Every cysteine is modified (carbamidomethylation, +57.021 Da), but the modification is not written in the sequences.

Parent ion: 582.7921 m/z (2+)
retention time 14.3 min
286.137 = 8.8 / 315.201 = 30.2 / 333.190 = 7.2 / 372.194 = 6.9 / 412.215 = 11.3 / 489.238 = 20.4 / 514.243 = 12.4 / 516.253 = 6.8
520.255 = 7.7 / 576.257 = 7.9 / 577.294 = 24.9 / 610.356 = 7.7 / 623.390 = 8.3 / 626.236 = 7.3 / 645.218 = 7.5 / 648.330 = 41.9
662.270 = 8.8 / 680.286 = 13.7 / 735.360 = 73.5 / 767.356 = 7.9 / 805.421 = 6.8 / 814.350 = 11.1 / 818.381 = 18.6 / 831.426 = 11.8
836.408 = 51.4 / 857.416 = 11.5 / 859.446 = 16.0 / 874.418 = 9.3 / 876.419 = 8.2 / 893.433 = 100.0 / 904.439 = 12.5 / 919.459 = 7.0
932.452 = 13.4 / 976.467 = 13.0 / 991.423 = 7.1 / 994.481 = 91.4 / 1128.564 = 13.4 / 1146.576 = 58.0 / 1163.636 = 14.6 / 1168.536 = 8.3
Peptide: GLTGTSAFDPAK
Reliability: very high, 99%
Molecular formula: C51H81N13O18; Calculated monoisotopic mass: 1163.5823 Da; Mass error: -10.8 ppm; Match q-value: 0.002; Measured neutral mass: 1163.570 Da; Stretches of unproven order: G1-L2, T5-S6, P10-K12
Labelled peaks: y9+ 893.433; y10+ 994.481; b8+ 735.360; y8+ 836.408; y6+ 648.330; y3+ 315.201; y5+ 577.294; y10-H2O+ 976.467; b5-H2O+ 412.215

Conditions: Proteins were digested with trypsin. The instrument used was timsTOF Pro.